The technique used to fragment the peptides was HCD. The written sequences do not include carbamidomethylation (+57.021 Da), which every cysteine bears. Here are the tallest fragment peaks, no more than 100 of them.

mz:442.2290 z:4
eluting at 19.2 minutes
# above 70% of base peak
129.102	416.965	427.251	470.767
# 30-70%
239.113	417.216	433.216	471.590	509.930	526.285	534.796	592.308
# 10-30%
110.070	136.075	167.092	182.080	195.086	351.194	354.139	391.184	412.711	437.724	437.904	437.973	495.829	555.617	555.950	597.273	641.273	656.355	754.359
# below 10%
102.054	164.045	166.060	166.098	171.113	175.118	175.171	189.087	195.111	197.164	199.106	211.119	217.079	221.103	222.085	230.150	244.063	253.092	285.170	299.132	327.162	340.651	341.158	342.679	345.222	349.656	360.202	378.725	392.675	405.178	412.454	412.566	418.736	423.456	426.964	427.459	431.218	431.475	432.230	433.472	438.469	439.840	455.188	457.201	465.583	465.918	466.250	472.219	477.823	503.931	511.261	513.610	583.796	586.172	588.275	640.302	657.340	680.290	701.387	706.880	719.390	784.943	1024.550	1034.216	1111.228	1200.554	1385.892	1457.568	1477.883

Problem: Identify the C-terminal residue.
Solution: Arginine [R].

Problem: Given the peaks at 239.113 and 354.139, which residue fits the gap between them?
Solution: They sit 115.026 apart, and that matches aspartate (D) (residue mass 115.027).

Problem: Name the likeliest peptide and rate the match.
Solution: THDTKDQSPSRAPGLR
Match confidence: 99%

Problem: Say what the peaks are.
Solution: H immonium 110.07; int. GL 171.11; y1 175.12; int. DT-CO 189.09; a2 211.12; int. DT 217.08; b2-H2O 221.10; int. TK 230.15; b2 239.11; int. HD 253.09; y8+++ 285.17; b6-H2O++ 340.65; y3 345.22; b6++ 349.66; b3 354.14; y7++ 378.73; y15++++ 416.97; y15++++ 13C 417.22; y8-NH3++ 418.74; y8++ 427.25; precursor-H2O++++ 437.72; y12+++ 437.90; precursor-NH3++++ 437.97; b4 455.19; b8++ 457.20; y9++ 470.77; y13+++ 471.59; y14+++ 509.93; y10-NH3++ 526.29; y10++ 534.80; y15+++ 555.62; y15+++ 13C 555.95; y11-NH3++ 583.80; y11++ 592.31; y12++ 656.36; b6-H2O 680.29; y13++ 706.88